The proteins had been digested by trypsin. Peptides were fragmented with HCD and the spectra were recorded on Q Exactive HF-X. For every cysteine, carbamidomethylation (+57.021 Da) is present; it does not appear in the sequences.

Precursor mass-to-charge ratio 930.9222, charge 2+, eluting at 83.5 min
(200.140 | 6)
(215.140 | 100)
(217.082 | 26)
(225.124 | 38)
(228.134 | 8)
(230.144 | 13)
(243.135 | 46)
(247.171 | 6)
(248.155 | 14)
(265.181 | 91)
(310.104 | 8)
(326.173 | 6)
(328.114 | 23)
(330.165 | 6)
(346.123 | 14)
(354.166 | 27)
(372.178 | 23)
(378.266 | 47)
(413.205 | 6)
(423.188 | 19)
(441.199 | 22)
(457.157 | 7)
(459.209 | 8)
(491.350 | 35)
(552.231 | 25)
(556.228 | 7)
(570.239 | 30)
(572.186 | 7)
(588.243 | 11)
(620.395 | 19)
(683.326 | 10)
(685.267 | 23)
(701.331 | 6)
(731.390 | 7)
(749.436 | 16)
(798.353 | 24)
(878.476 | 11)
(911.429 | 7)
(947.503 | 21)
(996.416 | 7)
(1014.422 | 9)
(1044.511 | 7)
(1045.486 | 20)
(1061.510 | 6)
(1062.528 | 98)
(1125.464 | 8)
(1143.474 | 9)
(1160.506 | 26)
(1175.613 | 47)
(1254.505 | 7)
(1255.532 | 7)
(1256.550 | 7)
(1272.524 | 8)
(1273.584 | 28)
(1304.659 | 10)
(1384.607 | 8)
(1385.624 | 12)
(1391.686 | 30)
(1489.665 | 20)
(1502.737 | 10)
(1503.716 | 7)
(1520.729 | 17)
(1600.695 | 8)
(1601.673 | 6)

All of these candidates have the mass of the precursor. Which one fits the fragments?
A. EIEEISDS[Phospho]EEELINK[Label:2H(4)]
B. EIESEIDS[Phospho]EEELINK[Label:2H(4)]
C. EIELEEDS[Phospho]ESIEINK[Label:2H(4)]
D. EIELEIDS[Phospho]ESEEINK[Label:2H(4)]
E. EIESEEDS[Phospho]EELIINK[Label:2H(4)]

B
Count the b and y ions that match: 12 for A, 14 for B, 6 for C, 5 for D and 9 for E.

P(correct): 0.99
Fragment annotation:
- int. IN-CO, 200.140
- a2, 215.140
- int. ES, 217.082
- b2-H2O, 225.124
- int. IN, 228.134
- b2, 243.135
- y2-H2O, 247.171
- y2-NH3, 248.155
- y2, 265.181
- int. ESE-H2O, 328.114
- int. IES, 330.165
- int. ESE, 346.123
- b3-H2O, 354.166
- b3, 372.178
- y3, 378.266
- b4-H2O, 441.199
- b4, 459.209
- y4, 491.350
- b5-H2O, 570.239
- y5, 620.395
- b6-H2O, 683.326
- b6, 701.331
- y6, 749.436
- b7-H2O, 798.353
- y7, 878.476
- y8-H3PO4, 947.503
- b9-H3PO4, 1014.422
- y8, 1045.486
- y9-H3PO4, 1062.528
- b10-H3PO4, 1143.474
- y9, 1160.506
- y10-H3PO4, 1175.613
- b11-H3PO4, 1272.524
- y10, 1273.584
- y11-H3PO4, 1304.659
- y12-H3PO4, 1391.686
- y12, 1489.665
- y13-H3PO4, 1520.729
- y13-H2O, 1600.695
- y13-NH3, 1601.673